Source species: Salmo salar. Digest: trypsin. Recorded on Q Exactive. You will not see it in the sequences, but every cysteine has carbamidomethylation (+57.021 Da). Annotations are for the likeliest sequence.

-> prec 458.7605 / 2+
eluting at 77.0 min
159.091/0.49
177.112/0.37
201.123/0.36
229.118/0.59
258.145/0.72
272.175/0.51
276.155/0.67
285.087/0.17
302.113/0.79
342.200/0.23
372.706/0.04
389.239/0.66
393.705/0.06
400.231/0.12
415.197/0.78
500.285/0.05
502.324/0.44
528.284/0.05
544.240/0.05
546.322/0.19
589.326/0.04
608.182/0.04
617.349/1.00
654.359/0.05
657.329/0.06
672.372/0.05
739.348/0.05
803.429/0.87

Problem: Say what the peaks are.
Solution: y2 +EK 276.16, y3 +I 389.24, y4 +I 502.32, y5 +D 617.35, y6 +W 803.43, b3 +IWD 415.20, b4 +I 528.28, y2-H2O 258.15, y6-NH3++ 393.71, a2 272.18, a4 500.29, internal-DI-CO 201.12, internal-DI 229.12, internal-WD 302.11, internal-DII 342.20, W immonium 159.09

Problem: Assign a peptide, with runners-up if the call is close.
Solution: IWDIIEK, 99%

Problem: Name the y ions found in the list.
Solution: y2, y3, y4, y5 and y6.